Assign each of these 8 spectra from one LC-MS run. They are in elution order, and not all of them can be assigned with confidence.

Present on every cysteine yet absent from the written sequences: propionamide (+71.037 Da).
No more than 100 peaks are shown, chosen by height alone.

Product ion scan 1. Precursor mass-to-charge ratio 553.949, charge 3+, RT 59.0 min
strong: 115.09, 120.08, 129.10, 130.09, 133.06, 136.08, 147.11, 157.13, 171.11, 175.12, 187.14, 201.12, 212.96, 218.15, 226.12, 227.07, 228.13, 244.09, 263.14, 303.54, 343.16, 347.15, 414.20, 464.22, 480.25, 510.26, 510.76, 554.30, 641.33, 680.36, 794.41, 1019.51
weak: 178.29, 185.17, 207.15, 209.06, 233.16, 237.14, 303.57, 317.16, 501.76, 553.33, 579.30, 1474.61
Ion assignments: 120.08 imm F; 129.10 y(1)-H2O; 130.09 y(1)-NH3; 147.11 y(1); 171.11 int(VA); 201.12 y(2)-NH3; 218.15 y(2); 226.12 int(PQ); 227.07 b(2)-NH3; 228.13 int(QV); 244.09 b(2); 343.16 b(3); 414.20 b(4); 480.25 y(4); 510.26 y(9)++; 510.76 y(9)++ iso1; 641.33 b(6); 680.36 y(6); 794.41 y(7); 1019.51 y(9)
Best match: N[+0.9840]QVALNPQNTVFDAK (75%) or NQ[+0.9840]VALNPQNTVFDAK (25%)
Same sequence; the site is what is uncertain.

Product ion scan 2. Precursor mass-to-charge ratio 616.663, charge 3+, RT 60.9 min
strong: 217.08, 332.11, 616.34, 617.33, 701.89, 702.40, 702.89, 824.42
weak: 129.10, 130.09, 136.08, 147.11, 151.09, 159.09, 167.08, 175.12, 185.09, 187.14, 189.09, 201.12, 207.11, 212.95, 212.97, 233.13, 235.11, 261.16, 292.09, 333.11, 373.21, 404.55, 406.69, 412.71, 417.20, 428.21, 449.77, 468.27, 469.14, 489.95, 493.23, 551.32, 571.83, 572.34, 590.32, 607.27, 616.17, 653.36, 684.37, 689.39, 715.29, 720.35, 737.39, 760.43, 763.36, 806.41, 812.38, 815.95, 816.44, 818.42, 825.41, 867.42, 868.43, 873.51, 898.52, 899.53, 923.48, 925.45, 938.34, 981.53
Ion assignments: 136.08 imm Y; 175.12 y(1); 189.09 a(2); 217.08 b(2); 332.11 b(3); 333.11 b(3) iso1; 571.83 y(11)++; 572.34 y(11)++ iso1; 617.33 int(PYTAAL); 653.36 y(12)++; 701.89 y(13)++; 702.40 y(13)++ iso1; 702.89 y(13)++ iso2; 815.95 y(15)++
Best match: SEDIPYTAALTAVRPSR picked at isotope +1 (90%)

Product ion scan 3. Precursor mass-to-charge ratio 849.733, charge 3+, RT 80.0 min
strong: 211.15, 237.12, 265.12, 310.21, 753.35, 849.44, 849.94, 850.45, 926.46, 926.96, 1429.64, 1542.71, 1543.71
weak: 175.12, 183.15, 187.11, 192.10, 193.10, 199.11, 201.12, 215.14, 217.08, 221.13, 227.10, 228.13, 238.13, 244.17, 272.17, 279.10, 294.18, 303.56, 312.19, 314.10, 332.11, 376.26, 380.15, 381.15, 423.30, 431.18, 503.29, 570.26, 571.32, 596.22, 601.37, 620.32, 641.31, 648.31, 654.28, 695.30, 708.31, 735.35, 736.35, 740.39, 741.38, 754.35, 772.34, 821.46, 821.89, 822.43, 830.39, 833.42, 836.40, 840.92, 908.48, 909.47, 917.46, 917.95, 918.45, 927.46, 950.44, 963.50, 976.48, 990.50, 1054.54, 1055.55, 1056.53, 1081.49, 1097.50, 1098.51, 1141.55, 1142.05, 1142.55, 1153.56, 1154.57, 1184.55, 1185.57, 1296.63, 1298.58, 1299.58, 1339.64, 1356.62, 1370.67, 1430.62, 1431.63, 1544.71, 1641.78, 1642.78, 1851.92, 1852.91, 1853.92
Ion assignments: 183.15 int(PL-CO); 211.15 int(PL); 217.08 int(DT); 237.12 a(2); 238.13 a(2) iso1; 265.12 b(2); 279.10 int(YD); 310.21 int(VPL); 314.10 int(DTD-H2O); 332.11 int(DTD); 376.26 y(3); 380.15 b(3); 381.15 b(3) iso1; 423.30 int(PLVL); 431.18 int(DTDV); 596.22 b(5); 620.32 y(5); 695.30 b(6); 735.35 y(6); 736.35 y(6) iso1; 836.40 y(7); 917.46 y(16)-H2O++; 917.95 y(16)-NH3++; 918.45 y(16)-NH3++ iso1; 926.46 y(16)++; 926.96 y(16)++ iso1; 927.46 y(16)++ iso2; 950.44 y(8); 1097.50 y(9); 1098.51 y(9) iso1; 1141.55 y(20)++; 1142.05 y(20)++ iso1; 1142.55 y(20)++ iso2; 1184.55 y(10); 1298.58 y(11); 1299.58 y(11) iso1; 1429.64 y(12); 1542.71 y(13); 1543.71 y(13) iso1; 1544.71 y(13) iso2; 1641.78 y(14); 1642.78 y(14) iso1; 1851.92 y(16); 1852.91 y(16) iso1; 1853.92 y(16) iso2
Best match: TYDTDVPLVLMNSFNTDEDTKK picked at isotope +1 (80%) or other (20%)

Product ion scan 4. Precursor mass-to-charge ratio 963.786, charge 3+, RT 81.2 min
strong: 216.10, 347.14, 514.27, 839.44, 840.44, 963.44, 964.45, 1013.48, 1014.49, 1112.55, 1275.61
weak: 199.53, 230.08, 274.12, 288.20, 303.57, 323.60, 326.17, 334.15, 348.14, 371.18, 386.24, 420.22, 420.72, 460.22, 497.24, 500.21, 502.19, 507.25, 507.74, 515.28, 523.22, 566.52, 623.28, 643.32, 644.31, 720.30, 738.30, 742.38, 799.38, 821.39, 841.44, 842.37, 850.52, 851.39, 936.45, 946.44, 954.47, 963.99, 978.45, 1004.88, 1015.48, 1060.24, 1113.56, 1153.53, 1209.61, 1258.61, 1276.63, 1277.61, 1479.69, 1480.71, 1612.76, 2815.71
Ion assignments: 216.10 b(2); 230.08 int(DN); 274.12 int(VC); 326.17 int(PVE); 347.14 b(3); 348.14 b(3) iso1; 371.18 int(VCP); 420.22 y(7)++; 420.72 y(7)++ iso1; 460.22 b(4); 497.24 y(4)-NH3; 507.25 y(8)++; 507.74 y(8)++ iso1; 514.27 y(4); 515.28 y(4) iso1; 523.22 int(MIYD); 623.28 b(5); 643.32 y(5); 720.30 b(6)-H2O; 738.30 b(6); 742.38 y(6); 839.44 y(7); 840.44 y(7) iso1; 841.44 y(7) iso2; 851.39 b(7); 1013.48 y(8); 1014.49 y(8) iso1; 1015.48 y(8) iso2; 1112.55 y(9); 1113.56 y(9) iso1; 1258.61 y(10)-NH3; 1275.61 y(10); 1479.69 y(12); 1612.76 b(14)
Best match: SQMIYDIIDNSQGFYVCPVEPQNR picked at isotope +2 (95%)

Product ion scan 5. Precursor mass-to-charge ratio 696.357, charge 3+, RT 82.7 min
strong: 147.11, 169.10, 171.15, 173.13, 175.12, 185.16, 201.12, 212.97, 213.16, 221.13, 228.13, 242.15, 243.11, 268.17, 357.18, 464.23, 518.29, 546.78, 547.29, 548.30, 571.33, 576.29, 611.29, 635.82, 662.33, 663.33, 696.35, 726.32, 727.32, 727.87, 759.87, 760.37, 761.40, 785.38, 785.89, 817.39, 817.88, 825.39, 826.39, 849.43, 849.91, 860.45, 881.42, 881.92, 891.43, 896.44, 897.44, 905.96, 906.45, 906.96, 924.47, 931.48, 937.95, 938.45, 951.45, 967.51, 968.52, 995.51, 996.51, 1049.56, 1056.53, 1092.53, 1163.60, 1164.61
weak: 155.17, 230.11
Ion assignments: -
Best match: unassigned

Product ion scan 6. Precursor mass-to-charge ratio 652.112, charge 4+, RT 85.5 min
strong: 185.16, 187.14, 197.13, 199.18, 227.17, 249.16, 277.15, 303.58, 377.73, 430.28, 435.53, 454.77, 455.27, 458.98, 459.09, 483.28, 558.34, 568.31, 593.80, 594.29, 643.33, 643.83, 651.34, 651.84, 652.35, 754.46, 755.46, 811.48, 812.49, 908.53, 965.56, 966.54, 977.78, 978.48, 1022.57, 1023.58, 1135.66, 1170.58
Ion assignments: 197.13 int(PV); 199.18 int(LL-CO); 227.17 int(LL); 377.73 y(7)++; 430.28 y(4); 454.77 y(9)++; 455.27 y(9)++ iso1; 483.28 y(10)++; 568.31 b(7)-CH4SO; 754.46 y(7); 755.46 y(7) iso1; 811.48 y(8); 908.53 y(9); 965.56 y(10); 1022.57 y(11); 1023.58 y(11) iso1; 1135.66 y(12)
Best match: GM[+15.9949]GSGLLQNLGAAVAILGGPGPVQGVVR picked at isotope +1 (85%) or other (15%)

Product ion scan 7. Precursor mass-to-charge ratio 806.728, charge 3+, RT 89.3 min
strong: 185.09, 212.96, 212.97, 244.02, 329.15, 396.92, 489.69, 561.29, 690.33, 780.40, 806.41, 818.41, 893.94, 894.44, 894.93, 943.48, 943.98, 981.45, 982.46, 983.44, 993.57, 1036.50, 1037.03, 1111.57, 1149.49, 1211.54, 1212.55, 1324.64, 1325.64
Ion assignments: 329.15 b(4)-H2O; 561.29 y(5); 690.33 y(6); 893.94 y(15)++; 894.44 y(15)++ iso1; 943.48 y(16)++; 943.98 y(16)++ iso1; 981.45 y(8); 982.46 y(8) iso1; 983.44 b(9); 1036.50 y(17)++; 1211.54 b(11); 1212.55 b(11) iso1; 1324.64 b(12); 1325.64 b(12) iso1
Best match: SGTTWVSEILDLIYQEGDLEK and a sodium ion in place of a proton (+21.982 Da), position not fixed by the fragments (40%) or other (60%)

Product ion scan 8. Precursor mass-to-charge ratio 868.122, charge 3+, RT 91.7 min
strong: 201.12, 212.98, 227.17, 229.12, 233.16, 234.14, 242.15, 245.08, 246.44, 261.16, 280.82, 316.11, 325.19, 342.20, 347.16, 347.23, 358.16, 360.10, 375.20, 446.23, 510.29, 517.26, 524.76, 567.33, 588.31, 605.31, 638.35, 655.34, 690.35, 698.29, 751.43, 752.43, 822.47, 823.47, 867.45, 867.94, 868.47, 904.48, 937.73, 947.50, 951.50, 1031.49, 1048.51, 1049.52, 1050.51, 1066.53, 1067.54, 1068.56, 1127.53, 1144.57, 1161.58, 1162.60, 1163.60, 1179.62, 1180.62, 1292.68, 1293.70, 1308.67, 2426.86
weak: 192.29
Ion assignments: 201.12 int(LS); 227.17 int(LL); 229.12 int(LD); 233.16 a(2); 234.14 y(2); 242.15 int(IQ); 245.08 int(DE); 261.16 b(2); 316.11 int(DEA); 342.20 int(LLD); 347.23 y(3); 358.16 int(LDE); 375.20 b(3); 510.29 y(4); 524.76 y(9)-H2O++; 638.35 y(5); 751.43 y(6); 752.43 y(6) iso1; 822.47 y(7); 823.47 y(7) iso1; 951.50 y(8); 1031.49 b(9)-NH3; 1048.51 b(9); 1049.52 b(9) iso1; 1050.51 b(9) iso2; 1066.53 y(9); 1067.54 y(9) iso1; 1144.57 b(10)-NH3; 1161.58 b(10); 1179.62 y(10); 1180.62 y(10) iso1; 1292.68 y(11); 1308.67 b(11)
Best match: FLNLLM[+15.9949]NDAIFLLDEAIQYLSK picked at isotope +2 (90%)

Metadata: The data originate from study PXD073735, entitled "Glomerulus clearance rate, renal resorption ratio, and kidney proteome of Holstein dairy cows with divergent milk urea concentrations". In terms of species, the sample is from Bos taurus. Sample conditions: strain: German Holstein; material: kidney cortex and medulla; medium: total mixed ration, 15% crude protein. Enzymatic digestion was performed using trypsin. Acquisition was done on Q Exactive HF.